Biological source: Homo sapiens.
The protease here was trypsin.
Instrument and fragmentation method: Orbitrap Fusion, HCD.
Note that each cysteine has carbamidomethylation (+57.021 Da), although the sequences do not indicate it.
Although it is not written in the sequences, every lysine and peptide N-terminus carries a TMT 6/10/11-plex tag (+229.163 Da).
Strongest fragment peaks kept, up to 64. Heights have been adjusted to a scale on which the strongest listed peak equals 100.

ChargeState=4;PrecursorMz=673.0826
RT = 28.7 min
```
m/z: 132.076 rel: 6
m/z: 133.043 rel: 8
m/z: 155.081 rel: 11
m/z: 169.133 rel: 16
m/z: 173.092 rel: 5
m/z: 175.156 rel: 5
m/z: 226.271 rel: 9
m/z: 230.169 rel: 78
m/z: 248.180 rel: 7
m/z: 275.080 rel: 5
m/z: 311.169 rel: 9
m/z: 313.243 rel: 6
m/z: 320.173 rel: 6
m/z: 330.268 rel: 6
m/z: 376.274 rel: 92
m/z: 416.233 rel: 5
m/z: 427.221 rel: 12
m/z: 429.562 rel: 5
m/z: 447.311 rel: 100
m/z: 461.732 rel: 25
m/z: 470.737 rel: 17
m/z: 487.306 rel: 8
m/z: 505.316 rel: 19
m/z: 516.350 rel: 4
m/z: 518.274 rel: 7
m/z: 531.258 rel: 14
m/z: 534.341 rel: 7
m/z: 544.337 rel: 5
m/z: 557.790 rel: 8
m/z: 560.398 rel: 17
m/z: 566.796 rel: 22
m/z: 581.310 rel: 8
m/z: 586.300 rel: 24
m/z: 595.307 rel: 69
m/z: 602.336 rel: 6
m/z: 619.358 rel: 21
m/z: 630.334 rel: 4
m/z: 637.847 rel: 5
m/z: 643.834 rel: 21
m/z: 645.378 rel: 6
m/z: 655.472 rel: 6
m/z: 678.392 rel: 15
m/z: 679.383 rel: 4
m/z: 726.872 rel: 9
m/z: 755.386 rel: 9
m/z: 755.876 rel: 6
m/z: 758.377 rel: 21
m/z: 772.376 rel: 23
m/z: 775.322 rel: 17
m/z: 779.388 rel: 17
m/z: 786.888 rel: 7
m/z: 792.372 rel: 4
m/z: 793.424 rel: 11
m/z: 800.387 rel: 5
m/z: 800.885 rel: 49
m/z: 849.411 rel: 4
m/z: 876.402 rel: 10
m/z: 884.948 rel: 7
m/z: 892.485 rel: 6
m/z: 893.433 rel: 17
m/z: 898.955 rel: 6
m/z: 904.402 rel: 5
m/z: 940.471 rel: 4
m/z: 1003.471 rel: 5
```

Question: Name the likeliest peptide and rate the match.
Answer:
* GEDEDKGPPCGPVNCNEK, 99%

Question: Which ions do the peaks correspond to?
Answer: {"376.274": "y1", "505.316": "y2", "619.358": "y3", "779.388": "y4", "893.433": "y5", "416.233": "b2", "531.258": "b3", "775.322": "b5", "566.796": "b6^2", "595.307": "b7^2", "643.834": "b8^2", "772.376": "b10^2", "800.885": "b11^2", "849.411": "b12^2", "487.306": "y2-H2O", "602.336": "y3-NH3", "876.402": "y5-NH3", "557.790": "b6-H2O^2", "586.300": "b7-H2O^2", "792.372": "b11-NH3^2", "155.081": "GP internal", "275.080": "NC internal", "311.169": "PVN internal", "133.043": "Imm-C(cam)", "230.169": "tag ion"}

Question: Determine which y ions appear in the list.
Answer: y1, y2, y3, y4 and y5.

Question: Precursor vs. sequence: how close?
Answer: Calculated m/z: 673.0846; error: -2.9 ppm.